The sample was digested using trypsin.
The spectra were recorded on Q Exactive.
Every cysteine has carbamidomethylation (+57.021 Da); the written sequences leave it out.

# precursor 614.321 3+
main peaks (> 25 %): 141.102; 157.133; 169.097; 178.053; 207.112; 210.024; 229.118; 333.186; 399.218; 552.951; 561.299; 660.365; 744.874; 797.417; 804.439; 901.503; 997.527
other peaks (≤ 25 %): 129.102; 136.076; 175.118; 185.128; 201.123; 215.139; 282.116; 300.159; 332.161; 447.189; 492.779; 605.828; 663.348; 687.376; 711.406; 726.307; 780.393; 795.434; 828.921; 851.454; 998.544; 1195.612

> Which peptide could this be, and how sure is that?
IAPAYDNVTVHVLDASR 99%

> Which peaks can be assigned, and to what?
136.08 imm. Y
141.10 internal AP-CO
157.13 a(2)
169.10 internal AP
175.12 y(1)
185.13 b(2)
201.12 internal VT
229.12 internal LD
332.16 internal PAY
333.19 y(3)
399.22 y(7)^2+
447.19 internal PAYD
552.95 y(15)^3+
561.30 y(5)
605.83 y(11)^2+
660.37 y(6)
663.35 y(12)^2+
744.87 y(13)^2+
780.39 y(14)^2+
797.42 y(7)
828.92 y(15)^2+